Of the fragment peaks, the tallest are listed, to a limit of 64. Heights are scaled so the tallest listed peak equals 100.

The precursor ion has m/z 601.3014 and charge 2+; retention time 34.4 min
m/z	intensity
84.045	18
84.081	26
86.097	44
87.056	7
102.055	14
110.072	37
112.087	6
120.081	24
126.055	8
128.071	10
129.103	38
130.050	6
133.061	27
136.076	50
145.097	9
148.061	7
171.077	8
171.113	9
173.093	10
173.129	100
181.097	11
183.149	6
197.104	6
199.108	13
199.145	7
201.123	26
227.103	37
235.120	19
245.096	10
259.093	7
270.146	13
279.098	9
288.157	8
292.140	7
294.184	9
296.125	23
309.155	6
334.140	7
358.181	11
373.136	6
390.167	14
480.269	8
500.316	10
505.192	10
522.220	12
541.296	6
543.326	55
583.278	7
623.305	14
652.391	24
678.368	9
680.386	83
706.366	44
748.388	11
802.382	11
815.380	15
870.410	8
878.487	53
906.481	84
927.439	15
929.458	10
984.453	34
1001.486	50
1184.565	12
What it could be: {"SLSVRHPEYN": "very high"}
Formula: C52H80N16O17
Protein: Kallikrein-4 (KLK4, Q9Y5K2)
Measured neutral mass: 1200.588 Da
Order taken from the database: S1-L2, P7-E8
Peak assignments:
imm(E-18): 84.045
imm(L/I): 86.097
imm(N): 87.056
imm(E): 102.055
imm(H): 110.072
imm(R-17): 112.087
y1: 133.061
imm(Y): 136.076
a2: 173.129
internal PE-28: 199.108
b2: 201.123
internal PE: 227.103
internal HP: 235.120
b3-18: 270.146
y2-17: 279.098
b3: 288.157
y2: 296.125
internal PEY: 390.167
internal SVRH: 480.269
y4-17: 505.192
y4: 522.220
b5: 543.326
a6: 652.391
b6: 680.386
y6: 815.380
a8: 878.487
b8: 906.481
y8-17: 984.453
y8: 1001.486

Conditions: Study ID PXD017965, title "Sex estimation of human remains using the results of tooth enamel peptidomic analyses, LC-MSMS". This sample is of Homo sapiens origin. Sample conditions: material: tooth enamel (archaeological remains). Proteolytic digestion was not part of the sample preparation. The mass spectrometer was Q Exactive.